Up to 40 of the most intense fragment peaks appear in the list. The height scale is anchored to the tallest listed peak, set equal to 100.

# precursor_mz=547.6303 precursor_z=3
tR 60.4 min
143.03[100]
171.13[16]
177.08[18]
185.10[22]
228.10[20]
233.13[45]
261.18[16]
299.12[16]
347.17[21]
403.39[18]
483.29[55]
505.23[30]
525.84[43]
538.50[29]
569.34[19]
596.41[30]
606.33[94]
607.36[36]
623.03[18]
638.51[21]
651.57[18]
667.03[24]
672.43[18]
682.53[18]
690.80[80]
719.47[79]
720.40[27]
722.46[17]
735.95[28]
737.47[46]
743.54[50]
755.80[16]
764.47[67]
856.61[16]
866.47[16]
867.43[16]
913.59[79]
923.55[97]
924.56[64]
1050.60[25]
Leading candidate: LFNESHGIFLGLQR(+10.01), probability 0.99
Mods: a heavy SILAC label on R14; Formula: C69[13C]6H115N17[15N]4O20; Calculated mass: 1639.8710 Da; Precursor error: -1.2 ppm; Matched intensity: 39%; Protein's organism: Homo sapiens; Order not fixed by the main ion series: N3-E4, G11-Q13
Marked peaks:
185.10 y(1)
483.29 y(4)
596.41 y(5)
743.54 y(6)
856.61 y(7)
913.59 y(8)
1050.60 y(9)
525.84 y(9)++
569.34 y(10)++
690.80 y(12)++
764.47 y(13)++
261.18 b(2)
233.13 a(2)
347.17 a(3)

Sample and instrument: The analysed material came from Homo sapiens. Sample details: strain: HEK293 Flp-In T-REx; material: whole cell lysate; medium: SILAC DMEM high glucose with 10% dialyzed FBS; time: 72 h after siRNA transfection; silac mix: TRABD siRNA versus non-targeting siRNA. The proteins were cleaved with trypsin. Mass spectrometer Orbitrap Ascend, fragmentation HCD. Low-resolution MS/MS; allow 0.5 m/z on fragment masses.